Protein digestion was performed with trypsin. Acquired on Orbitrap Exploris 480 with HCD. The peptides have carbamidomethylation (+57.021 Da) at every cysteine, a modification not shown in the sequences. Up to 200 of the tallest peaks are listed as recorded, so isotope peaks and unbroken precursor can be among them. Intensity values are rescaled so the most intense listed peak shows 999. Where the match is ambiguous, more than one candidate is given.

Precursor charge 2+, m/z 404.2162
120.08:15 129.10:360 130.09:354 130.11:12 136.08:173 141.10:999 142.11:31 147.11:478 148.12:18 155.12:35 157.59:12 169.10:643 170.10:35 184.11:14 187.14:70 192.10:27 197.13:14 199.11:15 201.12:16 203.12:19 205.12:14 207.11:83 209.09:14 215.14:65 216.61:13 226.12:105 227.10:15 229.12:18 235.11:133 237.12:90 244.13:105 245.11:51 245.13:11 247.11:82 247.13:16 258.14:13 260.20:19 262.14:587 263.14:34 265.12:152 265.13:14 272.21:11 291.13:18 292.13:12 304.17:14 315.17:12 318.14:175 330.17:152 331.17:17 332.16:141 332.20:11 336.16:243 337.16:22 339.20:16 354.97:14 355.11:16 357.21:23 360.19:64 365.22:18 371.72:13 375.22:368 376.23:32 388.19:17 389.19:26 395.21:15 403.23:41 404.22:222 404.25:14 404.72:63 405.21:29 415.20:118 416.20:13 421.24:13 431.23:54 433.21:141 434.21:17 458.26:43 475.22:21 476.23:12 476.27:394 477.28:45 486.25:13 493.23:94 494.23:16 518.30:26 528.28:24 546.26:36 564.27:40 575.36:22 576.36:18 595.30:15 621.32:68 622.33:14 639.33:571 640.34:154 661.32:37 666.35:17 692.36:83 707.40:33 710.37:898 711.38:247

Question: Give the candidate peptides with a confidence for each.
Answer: PAYTLDK (prob. 0.99)

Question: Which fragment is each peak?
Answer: 141.10: a2 | 710.37: y6 | 169.10: b2 | 262.14: y2 | 639.33: y5 | 147.11: y1 | 476.27: y4 | 375.22: y3 | 129.10: y1-H2O | 130.09: y1-NH3 | 711.38: y6 iso1 | 336.16: internal-AYT | 404.22: prec(2+) | 318.14: internal-AYT-H2O | 136.08: imm Y | 640.34: y5 iso1 | 265.12: internal-YT | 330.17: internal-TLD | 433.21: b4 | 332.16: b3 | 235.11: internal-AY | 415.20: b4-H2O | 244.13: y2-H2O | 493.23: internal-YTLD | 237.12: internal-YT-CO | 207.11: internal-AY-CO | 692.36: y6-H2O | 247.11: internal-YT-H2O | 187.14: internal-TL-CO | 621.32: y5-H2O | 215.14: internal-TL | 404.72: prec(2+) iso1 | 245.11: y2-NH3 | 477.28: y4 iso1 | 458.26: y4-H2O | 661.32: b6 | 170.10: b2 iso1 | 263.14: y2 iso1 | 376.23: y3 iso1 | 142.11: a2 iso1 | 405.21: a4 | 528.28: b5-H2O | 357.21: y3-H2O | 337.16: internal-AYT iso1 | 229.12: internal-LD | 148.12: y1 iso1 | 331.17: internal-TLD iso1 | 434.21: b4 iso1 | 201.12: internal-LD-CO | 494.23: internal-YTLD iso1 | 395.21: prec-H2O(2+) | 622.33: y5-H2O iso1 | 304.17: a3 | 197.13: internal-TL-H2O | 416.20: b4-H2O iso1 | 130.11: y1-H2O iso1

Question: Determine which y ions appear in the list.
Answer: y1, y2, y3, y4, y5 and y6.

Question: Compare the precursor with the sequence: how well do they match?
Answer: Using the theoretical m/z of 404.2160, one obtains an error of +0.5 ppm.